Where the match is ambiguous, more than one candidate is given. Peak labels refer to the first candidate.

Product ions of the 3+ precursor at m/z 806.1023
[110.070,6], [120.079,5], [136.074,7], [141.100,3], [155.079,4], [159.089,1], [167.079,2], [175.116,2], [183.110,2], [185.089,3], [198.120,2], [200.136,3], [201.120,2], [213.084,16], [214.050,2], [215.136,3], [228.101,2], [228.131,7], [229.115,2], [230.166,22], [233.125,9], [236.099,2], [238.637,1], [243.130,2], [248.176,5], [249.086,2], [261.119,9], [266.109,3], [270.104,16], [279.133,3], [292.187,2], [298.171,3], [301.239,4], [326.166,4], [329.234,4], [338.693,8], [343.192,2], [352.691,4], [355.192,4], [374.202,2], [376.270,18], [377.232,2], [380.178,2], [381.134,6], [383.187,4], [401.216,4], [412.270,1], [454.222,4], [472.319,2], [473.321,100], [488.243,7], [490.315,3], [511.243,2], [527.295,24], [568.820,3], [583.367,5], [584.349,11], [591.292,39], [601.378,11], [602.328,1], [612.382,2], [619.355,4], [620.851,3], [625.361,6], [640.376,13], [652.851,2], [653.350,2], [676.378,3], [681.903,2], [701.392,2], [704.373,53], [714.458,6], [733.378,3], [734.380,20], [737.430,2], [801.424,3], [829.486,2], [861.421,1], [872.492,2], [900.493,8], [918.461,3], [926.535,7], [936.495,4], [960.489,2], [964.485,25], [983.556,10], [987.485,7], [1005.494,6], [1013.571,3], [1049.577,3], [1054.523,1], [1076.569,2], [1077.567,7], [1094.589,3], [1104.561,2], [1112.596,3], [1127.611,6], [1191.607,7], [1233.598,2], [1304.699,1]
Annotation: 376.270 -> y1; 473.321 -> y2; 601.378 -> y3; 714.458 -> y4; 829.486 -> y5; 926.535 -> y6; 983.556 -> y7; 1112.596 -> y8; 329.234 -> b1; 591.292 -> b3; 704.373 -> b4; 801.424 -> b5; 964.485 -> b6; 1077.567 -> b7; 1191.607 -> b8; 1304.699 -> b9; 583.367 -> y3-H2O; 584.349 -> y3-NH3; 1094.589 -> y8-H2O; 412.270 -> b2-CH4SO; 527.295 -> b3-CH4SO; 640.376 -> b4-CH4SO; 737.430 -> b5-CH4SO; 900.493 -> b6-CH4SO; 1013.571 -> b7-CH4SO; 1127.611 -> b8-CH4SO; 301.239 -> a1; 676.378 -> a4; 936.495 -> a6; 1049.577 -> a7; 155.079 -> internal GP; 185.089 -> internal PD-CO; 200.136 -> internal LN-CO; 201.120 -> internal DI-CO; 213.084 -> internal PD; 215.136 -> internal LE-CO; 228.131 -> internal LN; 229.115 -> internal DI; 233.125 -> internal PY-CO; 243.130 -> internal LE; 261.119 -> internal PY; 270.104 -> internal GPD; 326.166 -> internal DIP; 374.202 -> internal IPY; 383.187 -> internal GPDL; 454.222 -> internal PDLQ; 488.243 -> internal PYLN; 136.074 -> imm(Y); 230.166 -> tag ion
Best hit: (+229.16)-VM(+15.99)DIPYLNLEGPDLQPK(+229.16) (confidence 99%)
PTMs: a TMT 6/10/11-plex tag on the N-terminus, oxidation on M2 and a TMT 6/10/11-plex tag on K17
Molecular formula: C104[13C]8H180N22[15N]2O32S
From protein: Poly(A)-specific ribonuclease PARN (Parn, Q8VDG3)
Position in protein: 420-436
Organism: Mus musculus
Order not shown by the fragments: M2-D3

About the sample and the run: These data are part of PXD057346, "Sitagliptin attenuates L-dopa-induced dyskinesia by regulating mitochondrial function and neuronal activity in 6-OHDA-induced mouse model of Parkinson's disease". Derived from Mus musculus. Sample details: run type: fraction series; material: striatum; mixed conditions: vehicle + L-dopa and sitagliptin + L-dopa; fraction: fraction 09. The enzyme used for digestion was trypsin. Instrument: Orbitrap Exploris 240, HCD.